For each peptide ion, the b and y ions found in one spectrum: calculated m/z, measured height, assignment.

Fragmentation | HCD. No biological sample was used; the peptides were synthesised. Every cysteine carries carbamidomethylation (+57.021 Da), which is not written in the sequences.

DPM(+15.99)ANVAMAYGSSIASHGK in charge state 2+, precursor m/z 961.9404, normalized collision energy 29
• 147.113 → 26 <y1>
• 204.134 → 14 <y2>
• 213.087 → 30 <b2>
• 360.122 → 28 <b3>
• 428.225 → 20 <y4>
• 431.159 → 32 <b4>
• 545.202 → 52 <b5>
• 644.271 → 77 <b6>
• 715.308 → 40 <b7>
• 843.432 → 56 <y9>
• 904.427 → 79 <y18++>
• 917.386 → 21 <b9>
• 1077.532 → 75 <y11>
• 1208.573 → 58 <y12>
• 1224.502 → 20 <b12>
• 1279.610 → 100 <y13>

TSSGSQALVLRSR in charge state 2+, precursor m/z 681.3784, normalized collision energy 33
• 175.119 → 100 <y1>
• 189.087 → 28 <b2>
• 262.151 → 31 <y2>
• 372.248 → 7 <y6++>
• 407.767 → 8 <y7++>
• 418.252 → 12 <y3>
• 471.796 → 10 <y8++>
• 515.312 → 23 <y9++>
• 531.336 → 16 <y4>
• 543.823 → 24 <y10++>
• 548.231 → 8 <b6>
• 619.268 → 11 <b7>
• 630.405 → 17 <y5>
• 630.855 → 45 <y12++>
• 732.352 → 7 <b8>
• 743.489 → 21 <y6>
• 814.526 → 22 <y7>
• 831.421 → 10 <b9>
• 942.584 → 13 <y8>
• 1086.638 → 6 <y10>
• 1100.606 → 11 <b11>
• 1187.638 → 13 <b12>

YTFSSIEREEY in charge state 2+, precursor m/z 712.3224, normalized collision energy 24
• 182.081 → 75 <y1>
• 265.118 → 60 <b2>
• 412.187 → 8 <b3>
• 499.219 → 9 <b4>
• 580.267 → 32 <y9++>
• 596.267 → 24 <y4>
• 621.786 → 65 <b10++>
• 630.791 → 10 <y10++>
• 725.310 → 39 <y5>
• 838.394 → 38 <y6>
• 925.426 → 63 <y7>
• 1012.458 → 84 <y8>
• 1159.527 → 100 <y9>
• 1242.564 → 35 <b10>
• 1260.574 → 16 <y10>

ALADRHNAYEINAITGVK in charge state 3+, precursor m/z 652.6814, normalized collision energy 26
• 147.113 → 10 <y1>
• 185.128 → 18 <b2>
• 246.181 → 2 <y2>
• 256.166 → 3 <b3>
• 303.203 → 7 <y3>
• 332.680 → 4 <b6++>
• 351.711 → 1 <y7++>
• 371.193 → 3 <b4>
• 389.701 → 46 <b7++>
• 404.250 → 14 <y4>
• 408.253 → 3 <y8++>
• 425.220 → 96 <b8++>
• 506.752 → 33 <b9++>
• 517.334 → 11 <y5>
• 527.294 → 4 <b5>
• 554.306 → 3 <y10++>
• 571.273 → 100 <b10++>
• 588.372 → 16 <y6>
• 627.815 → 25 <b11++>
• 646.846 → 1 <y12++>
• 664.353 → 11 <b6>
• 684.836 → 19 <b12++>
• 702.414 → 50 <y7>
• 715.375 → 2 <y13++>
• 720.355 → 23 <b13++>
• 776.897 → 6 <b14++>
• 778.395 → 4 <b7>
• 793.426 → 7 <y14++>
• 815.499 → 39 <y8>
• 827.421 → 3 <b15++>
• 849.433 → 9 <b8>
• 850.939 → 10 <y15++>
• 855.932 → 5 <b16++>
• 886.458 → 68 <y16++>
• 905.466 → 4 <b17++>
• 943.000 → 3 <y17++>
• 944.541 → 37 <y9>
• 1012.496 → 3 <b9>
• 1107.604 → 27 <y10>
• 1141.538 → 7 <b10>
• 1178.642 → 5 <y11>
• 1254.623 → 1 <b11>
• 1292.684 → 2 <y12>

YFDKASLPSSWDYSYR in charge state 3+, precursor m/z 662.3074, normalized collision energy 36
• 175.119 → 52 <y1>
• 425.214 → 35 <y3>
• 426.166 → 11 <b3>
• 588.278 → 100 <y4>
• 625.298 → 10 <b5>
• 703.305 → 85 <y5>
• 712.330 → 15 <b6>
• 825.414 → 16 <b7>
• 889.384 → 34 <y6>
• 976.416 → 35 <y7>
• 1063.448 → 49 <y8>
• 1160.501 → 12 <y9>

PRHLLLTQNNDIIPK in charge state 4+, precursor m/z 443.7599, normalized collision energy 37
• 131.078 → 1 <b3+++>
• 147.113 → 28 <y1>
• 244.162 → 100 <b6+++>
• 244.166 → 100 <y2>
• 252.656 → 7 <b4++>
• 254.161 → 12 <b2>
• 309.198 → 24 <b5++>
• 357.250 → 17 <y3>
• 365.740 → 13 <b6++>
• 391.220 → 19 <b3>
• 416.264 → 8 <b7++>
• 470.334 → 4 <y4>
• 480.293 → 4 <b8++>
• 504.304 → 32 <b4>
• 585.361 → 4 <y5>
• 617.388 → 47 <b5>
• 730.472 → 22 <b6>
• 831.520 → 4 <b7>